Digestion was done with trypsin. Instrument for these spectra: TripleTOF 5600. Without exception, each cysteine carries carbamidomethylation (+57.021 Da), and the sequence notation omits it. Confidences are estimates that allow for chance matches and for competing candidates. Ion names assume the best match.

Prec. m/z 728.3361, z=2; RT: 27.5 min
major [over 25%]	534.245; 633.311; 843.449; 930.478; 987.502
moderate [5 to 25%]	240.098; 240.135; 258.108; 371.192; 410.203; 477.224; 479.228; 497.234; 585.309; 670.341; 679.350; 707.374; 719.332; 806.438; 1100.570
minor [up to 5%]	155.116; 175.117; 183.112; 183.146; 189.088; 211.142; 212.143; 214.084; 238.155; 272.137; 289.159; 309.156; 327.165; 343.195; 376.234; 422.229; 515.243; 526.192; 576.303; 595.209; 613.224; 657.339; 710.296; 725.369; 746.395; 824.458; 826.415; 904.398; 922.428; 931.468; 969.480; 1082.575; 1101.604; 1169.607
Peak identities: 175.117 is y1; 189.088 is b2; 211.142 is internal PI; 258.108 is b3-H3PO4; 272.137 is y2-NH3; 289.159 is y2; 371.192 is b4-H3PO4; 422.229 is y8++; 477.224 is y4; 515.243 is b6-H3PO4; 526.192 is b5; 534.245 is y5; 585.309 is y12-H3PO4++; 595.209 is b6-H2O; 613.224 is b6; 633.311 is y6; 679.350 is precursor-H3PO4++; 719.332 is precursor-H2O++; 725.369 is b8-H3PO4; 746.395 is y7; 824.458 is b9-H3PO4; 826.415 is y8-NH3; 843.449 is y8; 922.428 is b9; 930.478 is y9; 969.480 is y10-H2O; 987.502 is y10; 1082.575 is y11-H2O; 1100.570 is y11; 1169.607 is y12-H3PO4
Ranked matches: {"STS[Phospho]LGSPIVGGMNR": 0.98}
Precursor error: -0.8 ppm
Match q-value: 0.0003
Measured neutral mass: 1454.658 Da
Order not shown by the fragments: S1-T2, G11-M12